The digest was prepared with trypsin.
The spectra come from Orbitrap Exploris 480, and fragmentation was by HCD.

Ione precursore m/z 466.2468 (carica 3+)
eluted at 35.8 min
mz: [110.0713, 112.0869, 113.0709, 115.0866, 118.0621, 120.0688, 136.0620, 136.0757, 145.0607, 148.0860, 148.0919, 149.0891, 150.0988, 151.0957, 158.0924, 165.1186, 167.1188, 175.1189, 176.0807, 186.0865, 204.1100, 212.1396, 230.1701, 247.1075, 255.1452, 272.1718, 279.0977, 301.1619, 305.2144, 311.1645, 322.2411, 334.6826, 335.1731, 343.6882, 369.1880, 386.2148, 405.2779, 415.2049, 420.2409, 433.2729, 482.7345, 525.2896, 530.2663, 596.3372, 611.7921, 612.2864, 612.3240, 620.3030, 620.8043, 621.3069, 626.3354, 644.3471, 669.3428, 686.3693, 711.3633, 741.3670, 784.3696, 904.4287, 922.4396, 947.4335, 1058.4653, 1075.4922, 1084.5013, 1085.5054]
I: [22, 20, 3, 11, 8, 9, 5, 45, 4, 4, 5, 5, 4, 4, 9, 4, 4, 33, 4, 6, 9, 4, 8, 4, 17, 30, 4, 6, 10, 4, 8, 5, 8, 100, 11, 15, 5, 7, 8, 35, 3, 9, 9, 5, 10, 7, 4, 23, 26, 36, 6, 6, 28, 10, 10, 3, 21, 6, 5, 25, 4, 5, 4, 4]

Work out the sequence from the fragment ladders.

The neutral mass is 1395.719 Da for the 3+ precursor at m/z 466.2468.

Here is the y series, read from the C-terminus and starting from water plus a proton (19.018):
y1 175.1189: +156.1011 = R
y2 272.1718: +97.0529 = P
y3 386.2148: +114.0430 = N
y(n) 686.3693: +300.1545 = a gap that this step does not resolve
The last y ion falls 710.36 short of MH+, which corresponds to a gap that this step does not resolve

b series | from N-terminus | start H+ (1.007):
b1 433.2729: +432.2656 = Q with the terminal +304.21
b2 596.3372: +163.0643 = Y
b3 711.3633: +115.0261 = D

So far the sequence reads (tmtpro)-QYD[gap 300.1545]NPR, with masses in place of the unread parts.

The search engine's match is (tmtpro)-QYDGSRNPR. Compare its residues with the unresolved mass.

GSR weighs 300.155, for the gap of 300.1545.
Peptide mass: 1395.718 Da (calculated).

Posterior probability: 99%
Assigned peaks: 343.6882 y6^2 | 136.0757 immonium Y | 433.2729 b1 | 175.1189 y1 | 272.1718 y2 | 669.3428 y6-NH3 | 947.4335 y8-NH3 | 784.3696 y7-NH3 | 112.0869 immonium R-NH3 | 255.1452 y2-NH3 | 386.2148 y3 | 369.1880 y3-NH3 | 711.3633 b3 | 305.2144 tag ion | 686.3693 y6 | 525.2896 y4-NH3 | 158.0924 y1-NH3 | 335.1731 y6-NH3^2 | 415.2049 GSRN internal | 301.1619 GSR internal | 334.6826 y6-H2O^2 | 596.3372 b2 | 405.2779 a1 | 145.0607 GS internal | 612.3240 y5-NH3 | 279.0977 YD internal | 482.7345 y8^2